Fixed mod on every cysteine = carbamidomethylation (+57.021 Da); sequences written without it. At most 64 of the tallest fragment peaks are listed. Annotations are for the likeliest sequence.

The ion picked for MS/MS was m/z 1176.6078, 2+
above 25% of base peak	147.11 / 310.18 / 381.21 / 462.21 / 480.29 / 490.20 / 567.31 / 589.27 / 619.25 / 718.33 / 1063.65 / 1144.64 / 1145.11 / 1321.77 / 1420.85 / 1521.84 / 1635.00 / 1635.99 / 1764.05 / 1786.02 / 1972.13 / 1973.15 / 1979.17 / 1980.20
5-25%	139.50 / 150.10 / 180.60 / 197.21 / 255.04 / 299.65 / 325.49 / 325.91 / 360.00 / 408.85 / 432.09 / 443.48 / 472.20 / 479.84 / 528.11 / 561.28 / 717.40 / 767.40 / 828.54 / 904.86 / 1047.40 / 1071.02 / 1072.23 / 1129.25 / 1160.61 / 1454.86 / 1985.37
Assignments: 147.11 y(1), 310.18 y(2), 381.21 y(3), 567.31 y(5), 1521.84 y(13), 490.20 b(5)
Best hit: VAGM[Oxidation]DVELTVEERNLLSVAYK - fairly confident
Modified residues: oxidation on M4
Elemental formula: C102H170N26O35S
Precursor error: -1.4 ppm
Matched intensity: 26%
Cleavages seen: 6 of 20
Protein: 14-3-3 protein epsilon (YWHAE, P62258)
Organism: Homo sapiens
Order not fixed by the main ion series: V1-D5, V6-L8, T9-L16, S17-V18

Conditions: Source organism: Homo sapiens. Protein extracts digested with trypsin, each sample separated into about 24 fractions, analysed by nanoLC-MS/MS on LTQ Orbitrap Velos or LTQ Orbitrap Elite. Proteins were subjected to digestion with trypsin. These are HCD spectra.